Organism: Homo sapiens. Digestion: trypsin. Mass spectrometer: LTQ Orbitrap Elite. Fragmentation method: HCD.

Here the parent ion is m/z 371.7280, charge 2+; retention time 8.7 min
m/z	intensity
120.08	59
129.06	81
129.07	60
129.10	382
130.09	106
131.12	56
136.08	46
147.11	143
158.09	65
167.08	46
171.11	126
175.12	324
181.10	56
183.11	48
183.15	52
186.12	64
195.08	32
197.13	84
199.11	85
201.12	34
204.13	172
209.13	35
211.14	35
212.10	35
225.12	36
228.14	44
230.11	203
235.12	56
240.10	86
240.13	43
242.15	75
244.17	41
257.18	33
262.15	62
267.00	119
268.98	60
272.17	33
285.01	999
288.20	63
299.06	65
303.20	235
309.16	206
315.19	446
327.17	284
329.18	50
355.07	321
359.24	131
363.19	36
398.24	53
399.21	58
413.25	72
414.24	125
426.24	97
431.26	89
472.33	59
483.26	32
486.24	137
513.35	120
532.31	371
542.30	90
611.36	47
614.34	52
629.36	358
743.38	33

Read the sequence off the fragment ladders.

From precursor m/z 371.7280 and charge 2+, the neutral mass comes to 741.441 Da.

y ladder (C-terminus first), start = water + proton (19.018):
y1 147.11: +128.09 = K
y2 204.13: +57.02 = G
y3 303.20: +99.07 = V
y4 431.26: +128.06 = Q
y5 532.31: +101.05 = T
y6 629.36: +97.05 = P
From the last y ion up to MH+: 113.09 = L/I

Matched peptide: IPTQVGK. Calculated mass: 741.438 Da. The masses do not tell L from I, so that choice is not read from the ladders.

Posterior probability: 0.99
Peak identities:
y1-H2O	129.10
y1-NH3	130.09
y1	147.11
a2	183.15
y2-H2O	186.12
y2	204.13
b2	211.14
y3	303.20
PTQ-H2O internal	309.16
y6²⁺	315.19
PTQ internal	327.17
TQV internal	329.18
y4-H2O	413.25
y4-NH3	414.24
PTQV internal	426.24
y4	431.26
PTQVG internal	483.26
y5	532.31
y6-H2O	611.36
y6	629.36